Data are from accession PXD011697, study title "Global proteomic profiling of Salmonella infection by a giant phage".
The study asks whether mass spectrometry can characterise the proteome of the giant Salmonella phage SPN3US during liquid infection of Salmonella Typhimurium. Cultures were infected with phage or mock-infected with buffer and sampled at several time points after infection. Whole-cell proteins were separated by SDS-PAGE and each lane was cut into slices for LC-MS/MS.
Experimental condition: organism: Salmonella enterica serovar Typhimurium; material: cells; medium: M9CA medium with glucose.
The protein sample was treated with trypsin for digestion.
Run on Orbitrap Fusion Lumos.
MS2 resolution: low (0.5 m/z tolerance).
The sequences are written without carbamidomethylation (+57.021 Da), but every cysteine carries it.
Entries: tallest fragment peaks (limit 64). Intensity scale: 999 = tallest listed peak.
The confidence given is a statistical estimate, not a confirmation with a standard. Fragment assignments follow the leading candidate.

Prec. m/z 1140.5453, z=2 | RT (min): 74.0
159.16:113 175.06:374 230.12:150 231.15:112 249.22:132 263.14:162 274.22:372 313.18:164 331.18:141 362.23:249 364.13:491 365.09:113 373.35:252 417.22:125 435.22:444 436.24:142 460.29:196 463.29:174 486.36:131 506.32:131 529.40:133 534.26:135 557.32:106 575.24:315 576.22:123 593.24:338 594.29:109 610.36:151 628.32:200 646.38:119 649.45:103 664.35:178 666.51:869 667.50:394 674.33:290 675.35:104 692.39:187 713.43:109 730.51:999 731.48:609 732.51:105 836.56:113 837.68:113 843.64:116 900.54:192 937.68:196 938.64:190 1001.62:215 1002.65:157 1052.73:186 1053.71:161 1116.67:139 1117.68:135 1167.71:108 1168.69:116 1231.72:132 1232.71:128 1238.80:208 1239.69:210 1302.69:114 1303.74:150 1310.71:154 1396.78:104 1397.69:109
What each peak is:
m/z 175.06: y1
m/z 274.22: y2
m/z 373.35: y3
m/z 486.36: y4
m/z 730.51: y6
m/z 843.64: y7
m/z 900.54: y8
m/z 1001.62: y9
m/z 1116.67: y10
m/z 1231.72: y11
m/z 1302.69: y12
m/z 159.16: b2
m/z 230.12: b3
m/z 331.18: b4
m/z 593.24: b6
m/z 692.39: b7
m/z 713.43: y6-NH3
m/z 313.18: b4-H2O
m/z 460.29: b5-H2O
m/z 575.24: b6-H2O
m/z 674.33: b7-H2O
m/z 664.35: a7
m/z 576.22: b6-H2O 13C
m/z 594.29: b6 13C
m/z 675.35: b7-H2O 13C
m/z 731.48: y6 13C
m/z 1002.65: y9 13C
m/z 1232.71: y11 13C
Rank 1: SAATM[Oxidation]DVQSAADDTGLPM[Oxidation]LVVR
Confidence in the match: high
Precursor mass error: -0.6 ppm
Neutral mass: 2279.076 Da